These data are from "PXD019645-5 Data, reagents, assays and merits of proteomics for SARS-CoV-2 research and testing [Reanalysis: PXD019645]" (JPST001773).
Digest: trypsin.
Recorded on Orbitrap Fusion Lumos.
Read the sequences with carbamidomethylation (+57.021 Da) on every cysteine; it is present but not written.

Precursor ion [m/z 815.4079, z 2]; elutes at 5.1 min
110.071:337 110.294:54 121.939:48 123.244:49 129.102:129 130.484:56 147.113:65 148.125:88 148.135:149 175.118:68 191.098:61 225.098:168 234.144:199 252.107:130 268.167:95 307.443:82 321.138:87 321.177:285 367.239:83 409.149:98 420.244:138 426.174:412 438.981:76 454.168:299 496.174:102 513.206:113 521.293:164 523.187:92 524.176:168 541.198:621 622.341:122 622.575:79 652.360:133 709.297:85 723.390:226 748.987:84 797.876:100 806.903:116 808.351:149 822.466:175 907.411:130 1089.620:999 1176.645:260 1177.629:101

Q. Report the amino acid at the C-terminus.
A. K (lysine).

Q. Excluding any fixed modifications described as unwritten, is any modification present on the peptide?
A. No reportable modification.

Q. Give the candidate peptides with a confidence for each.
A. SDNHSPAVVTTTVSSK
Reliability: near certain, 99%

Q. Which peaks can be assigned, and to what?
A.
110.071: immonium H
129.102: y1-H2O
147.113: y1
225.098: HS internal
234.144: y2
252.107: NH internal
268.167: PAV internal
321.177: y3
420.244: y4
426.174: a4
454.168: b4
513.206: a5
521.293: y5
523.187: b5-H2O
524.176: b5-NH3
541.198: b5
622.341: y6
709.297: b7
723.390: y7
806.903: precursor-NH3 2+
808.351: b8
822.466: y8
907.411: b9
1089.620: y11
1176.645: y12